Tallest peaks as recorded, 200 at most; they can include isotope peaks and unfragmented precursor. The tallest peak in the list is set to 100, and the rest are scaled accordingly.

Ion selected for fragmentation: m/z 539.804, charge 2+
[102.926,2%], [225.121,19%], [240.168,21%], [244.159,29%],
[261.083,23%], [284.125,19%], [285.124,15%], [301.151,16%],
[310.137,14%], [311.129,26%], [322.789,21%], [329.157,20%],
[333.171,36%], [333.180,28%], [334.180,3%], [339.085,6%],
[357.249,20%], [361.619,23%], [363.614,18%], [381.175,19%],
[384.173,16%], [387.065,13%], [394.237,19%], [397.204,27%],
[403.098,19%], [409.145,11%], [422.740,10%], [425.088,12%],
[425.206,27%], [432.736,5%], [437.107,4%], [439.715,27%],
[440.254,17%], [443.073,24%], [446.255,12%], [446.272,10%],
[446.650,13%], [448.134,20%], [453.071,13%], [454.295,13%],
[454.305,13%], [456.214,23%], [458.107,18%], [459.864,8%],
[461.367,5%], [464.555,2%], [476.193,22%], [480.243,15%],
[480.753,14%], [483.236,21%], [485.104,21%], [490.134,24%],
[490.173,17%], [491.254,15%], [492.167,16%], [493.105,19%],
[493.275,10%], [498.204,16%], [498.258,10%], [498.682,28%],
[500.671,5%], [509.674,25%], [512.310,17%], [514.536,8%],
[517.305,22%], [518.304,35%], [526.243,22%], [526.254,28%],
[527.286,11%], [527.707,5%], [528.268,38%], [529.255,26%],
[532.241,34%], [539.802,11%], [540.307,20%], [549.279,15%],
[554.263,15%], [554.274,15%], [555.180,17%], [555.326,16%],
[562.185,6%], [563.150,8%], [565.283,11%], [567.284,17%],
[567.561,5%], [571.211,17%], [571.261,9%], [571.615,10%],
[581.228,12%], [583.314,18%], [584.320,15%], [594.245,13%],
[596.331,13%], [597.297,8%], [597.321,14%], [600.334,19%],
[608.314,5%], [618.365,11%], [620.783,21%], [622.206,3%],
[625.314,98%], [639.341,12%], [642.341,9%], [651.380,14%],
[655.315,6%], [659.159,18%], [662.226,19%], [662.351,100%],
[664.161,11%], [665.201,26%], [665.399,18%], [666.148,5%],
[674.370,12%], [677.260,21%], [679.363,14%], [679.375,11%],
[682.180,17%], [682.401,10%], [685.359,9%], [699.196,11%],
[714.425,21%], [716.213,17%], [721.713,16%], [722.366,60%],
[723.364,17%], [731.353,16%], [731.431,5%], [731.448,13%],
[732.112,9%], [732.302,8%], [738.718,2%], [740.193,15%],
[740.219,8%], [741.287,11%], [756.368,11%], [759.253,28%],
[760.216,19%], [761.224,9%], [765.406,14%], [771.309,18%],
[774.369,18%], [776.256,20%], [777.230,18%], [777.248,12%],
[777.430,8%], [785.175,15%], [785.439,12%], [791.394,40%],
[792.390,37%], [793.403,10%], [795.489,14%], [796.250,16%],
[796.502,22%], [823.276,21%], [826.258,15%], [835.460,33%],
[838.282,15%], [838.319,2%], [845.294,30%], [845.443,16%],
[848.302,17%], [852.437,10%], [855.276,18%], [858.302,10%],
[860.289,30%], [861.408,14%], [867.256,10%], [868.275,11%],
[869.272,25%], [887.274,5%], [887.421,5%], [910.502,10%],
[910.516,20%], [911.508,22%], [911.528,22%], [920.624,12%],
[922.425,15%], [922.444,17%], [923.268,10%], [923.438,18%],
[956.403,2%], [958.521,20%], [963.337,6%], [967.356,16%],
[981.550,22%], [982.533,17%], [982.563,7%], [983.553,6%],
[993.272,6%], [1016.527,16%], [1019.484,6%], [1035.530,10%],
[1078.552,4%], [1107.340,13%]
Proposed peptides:
#1 PADLEVPIPK, confident, 99%
Mods: none
Elemental formula: C50H83N11O15
Explained intensity: 14%
Precursor neutral mass: 1077.593 Da
Identified fragments: [(244.159, "y2"), (284.125, "b3"), (357.249, "y3"), (397.204, "b4"), (454.295, "y4"), (526.254, "b5"), (539.802, "precursor++"), (597.321, "a6"), (625.314, "b6"), (682.401, "y6"), (722.366, "b7"), (723.364, "b7 isotope"), (795.489, "y7"), (835.460, "b8"), (910.516, "y8"), (911.528, "y8 isotope"), (981.550, "y9")]

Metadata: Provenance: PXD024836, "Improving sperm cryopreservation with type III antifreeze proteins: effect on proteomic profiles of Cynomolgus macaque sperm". The sample: organism: Macaca fascicularis; material: sperm. Protease for the digest: trypsin. Instrument of acquisition: timsTOF Pro.